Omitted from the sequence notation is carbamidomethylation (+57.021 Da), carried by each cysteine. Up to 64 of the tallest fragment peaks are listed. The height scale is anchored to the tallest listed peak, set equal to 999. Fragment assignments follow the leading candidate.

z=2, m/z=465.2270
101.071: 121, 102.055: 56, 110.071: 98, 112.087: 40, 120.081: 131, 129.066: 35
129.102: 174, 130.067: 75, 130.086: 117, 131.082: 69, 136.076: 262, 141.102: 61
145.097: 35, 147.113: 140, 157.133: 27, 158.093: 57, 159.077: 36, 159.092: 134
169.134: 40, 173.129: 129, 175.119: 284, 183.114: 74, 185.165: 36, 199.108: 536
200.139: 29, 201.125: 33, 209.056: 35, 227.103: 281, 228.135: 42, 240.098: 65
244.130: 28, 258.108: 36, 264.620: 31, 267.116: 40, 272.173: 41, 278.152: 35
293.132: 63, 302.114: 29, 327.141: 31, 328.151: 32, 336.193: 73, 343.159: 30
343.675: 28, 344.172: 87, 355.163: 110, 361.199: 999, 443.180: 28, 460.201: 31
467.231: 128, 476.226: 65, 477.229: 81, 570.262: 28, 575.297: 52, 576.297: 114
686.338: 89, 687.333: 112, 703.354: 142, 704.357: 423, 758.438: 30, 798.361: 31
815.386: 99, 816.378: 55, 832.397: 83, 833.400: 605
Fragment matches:
| m/z | ion |
|---|---|
| 175.119 | y1 +R |
| 361.199 | y2 +W |
| 476.226 | y3 +D |
| 575.297 | y4 +V |
| 703.354 | y5 +Q |
| 832.397 | y6 +E |
| 227.103 | b2 +PE |
| 355.163 | b3 +Q |
| 158.093 | y1-NH3 |
| 344.172 | y2-NH3 |
| 199.108 | a2 |
| 200.139 | int(QV-CO) |
| 228.135 | int(QV) |
| 240.098 | int(EQ-H2O) |
| 258.108 | int(EQ) |
| 302.114 | int(DW) |
| 343.159 | int(QVD) |
| 101.071 | Q immonium |
| 102.055 | E immonium |
| 112.087 | R-NH3 immonium |
| 159.092 | W immonium |
Possible peptides:
- PEQVDWR (confidence 99%)
Modifications: none | Formula: C41H60N12O13 | Calculated mass: 928.4403 Da | Backbone bonds with an ion: 6 of 6 | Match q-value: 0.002 | Neutral mass: 928.439 Da | Cleavage: one end was not made by the enzyme | Residues the ladder does not order: none

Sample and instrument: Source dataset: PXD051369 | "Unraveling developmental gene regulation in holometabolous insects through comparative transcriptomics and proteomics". Species: Bombyx mori. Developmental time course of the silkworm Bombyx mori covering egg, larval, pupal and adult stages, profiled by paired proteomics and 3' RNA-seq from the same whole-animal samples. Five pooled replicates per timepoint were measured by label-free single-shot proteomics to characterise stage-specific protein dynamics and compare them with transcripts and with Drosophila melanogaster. Recorded for this sample: material: whole animal; time: egg, freshly laid (white); stage: egg. Protease for the digest: trypsin. Instrument used: Orbitrap Exploris 480. Fragmentation used: HCD.